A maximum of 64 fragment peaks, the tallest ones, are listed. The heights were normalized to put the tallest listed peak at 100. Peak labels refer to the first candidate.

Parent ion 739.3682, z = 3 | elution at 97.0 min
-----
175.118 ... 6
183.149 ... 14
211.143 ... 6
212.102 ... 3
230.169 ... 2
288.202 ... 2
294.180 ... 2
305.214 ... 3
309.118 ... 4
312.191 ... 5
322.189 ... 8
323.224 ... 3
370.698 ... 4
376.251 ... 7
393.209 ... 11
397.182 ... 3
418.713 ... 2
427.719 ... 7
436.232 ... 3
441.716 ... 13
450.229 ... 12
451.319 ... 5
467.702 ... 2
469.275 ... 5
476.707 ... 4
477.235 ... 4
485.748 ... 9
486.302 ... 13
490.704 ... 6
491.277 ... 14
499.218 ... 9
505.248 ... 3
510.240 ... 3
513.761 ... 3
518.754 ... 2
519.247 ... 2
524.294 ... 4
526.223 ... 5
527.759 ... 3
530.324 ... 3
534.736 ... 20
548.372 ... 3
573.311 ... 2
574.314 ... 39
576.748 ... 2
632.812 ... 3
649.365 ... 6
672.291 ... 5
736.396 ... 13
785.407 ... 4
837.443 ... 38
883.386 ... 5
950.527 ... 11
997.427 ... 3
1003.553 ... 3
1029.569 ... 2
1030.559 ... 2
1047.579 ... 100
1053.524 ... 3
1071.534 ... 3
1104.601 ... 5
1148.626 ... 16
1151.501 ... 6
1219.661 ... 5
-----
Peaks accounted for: 175.118 -> y1 | 183.149 -> PI-CO internal | 211.143 -> PI internal | 212.102 -> PN internal | 288.202 -> y2 | 294.180 -> TPI-H2O internal | 305.214 -> intact tag | 312.191 -> TPI internal | 376.251 -> b1 | 397.182 -> PNNA internal | 469.275 -> y4-NH3 | 486.302 -> y4 | 491.277 -> b2 | 524.294 -> y9^2+ | 574.314 -> b3-H3PO4 | 649.365 -> y5 | 672.291 -> b3 | 736.396 -> y6 | 785.407 -> b5-H3PO4 | 837.443 -> y7 | 883.386 -> b5 | 950.527 -> y8 | 997.427 -> b6 | 1029.569 -> y9-H2O | 1030.559 -> y9-NH3 | 1047.579 -> y9 | 1071.534 -> b8-H3PO4 | 1148.626 -> y10 | 1151.501 -> b8-H2O | 1219.661 -> y11
Proposed sequence: (tmtpro)-ADT(ph)PNNATPITSYPTLR
Certainty: 99%
Modifications: a TMTpro tag on the N-terminus and phosphorylation on T3
Elemental formula: C87[13C]7H152N23[15N]2O34P
Share of listed intensity explained: 67%
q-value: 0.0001
Observed mass: 2215.083 Da
Order taken from the database: P4-N5, P14-T15

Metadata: The proteins were cleaved with trypsin. Fragmented by HCD.